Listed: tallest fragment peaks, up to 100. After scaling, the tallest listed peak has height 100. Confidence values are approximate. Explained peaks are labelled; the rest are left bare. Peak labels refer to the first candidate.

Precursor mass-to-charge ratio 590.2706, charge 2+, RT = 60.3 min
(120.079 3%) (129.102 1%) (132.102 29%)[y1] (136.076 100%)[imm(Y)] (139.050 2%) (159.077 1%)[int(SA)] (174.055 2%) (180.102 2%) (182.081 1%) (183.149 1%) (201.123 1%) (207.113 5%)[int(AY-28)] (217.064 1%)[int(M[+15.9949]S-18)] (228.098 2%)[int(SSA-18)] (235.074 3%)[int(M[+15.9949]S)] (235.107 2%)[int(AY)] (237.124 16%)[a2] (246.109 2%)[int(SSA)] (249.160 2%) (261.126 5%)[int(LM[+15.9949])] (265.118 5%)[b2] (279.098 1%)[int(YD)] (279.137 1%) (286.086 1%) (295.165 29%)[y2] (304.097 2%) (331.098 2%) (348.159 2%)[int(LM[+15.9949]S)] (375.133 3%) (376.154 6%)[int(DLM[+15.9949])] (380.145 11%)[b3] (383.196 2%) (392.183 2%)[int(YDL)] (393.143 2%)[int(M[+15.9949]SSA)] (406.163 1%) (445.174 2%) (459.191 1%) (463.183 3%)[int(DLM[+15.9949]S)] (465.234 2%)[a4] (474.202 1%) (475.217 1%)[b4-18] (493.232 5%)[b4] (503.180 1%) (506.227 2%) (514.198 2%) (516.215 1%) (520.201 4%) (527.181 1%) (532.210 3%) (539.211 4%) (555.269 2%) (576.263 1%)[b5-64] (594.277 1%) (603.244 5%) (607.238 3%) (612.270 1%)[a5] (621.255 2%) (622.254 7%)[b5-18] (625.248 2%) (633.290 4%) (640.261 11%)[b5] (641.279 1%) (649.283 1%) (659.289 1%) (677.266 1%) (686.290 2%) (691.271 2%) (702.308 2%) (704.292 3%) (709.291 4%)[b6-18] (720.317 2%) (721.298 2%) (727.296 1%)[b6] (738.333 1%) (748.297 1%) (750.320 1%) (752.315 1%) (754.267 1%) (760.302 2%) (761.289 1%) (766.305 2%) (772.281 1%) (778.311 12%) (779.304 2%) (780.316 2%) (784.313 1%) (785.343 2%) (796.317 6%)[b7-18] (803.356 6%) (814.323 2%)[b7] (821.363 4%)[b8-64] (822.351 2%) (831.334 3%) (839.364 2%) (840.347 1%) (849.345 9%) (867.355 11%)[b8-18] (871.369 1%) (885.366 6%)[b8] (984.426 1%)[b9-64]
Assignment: TYDLM[+15.9949]SSAYL (confidence 99%)
Chemical formula: C52H78N10O19S
Theoretical neutral mass: 1178.5165 Da
Explained intensity: 68%
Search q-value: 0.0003
Protein match: Perilipin-2 (PLIN2, Q99541)
Location: 25-34
Taxon: Homo sapiens
Neutral mass: 1178.527 Da

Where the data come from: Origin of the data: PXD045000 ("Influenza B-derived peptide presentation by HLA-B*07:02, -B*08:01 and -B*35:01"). The sample analysed here came from Homo sapiens. Experimental condition: strain: C1R.B*35:01; material: B-lymphoblastoid cells; genotype: transfected with HLA-B*35:01; treatment: uninfected; extract: HLA class I peptides immunopurified with W6/32 antibody; fraction: pool 8. The peptides under study were measured in the absence of a protease digestion step. For these measurements the instrument was Q Exactive.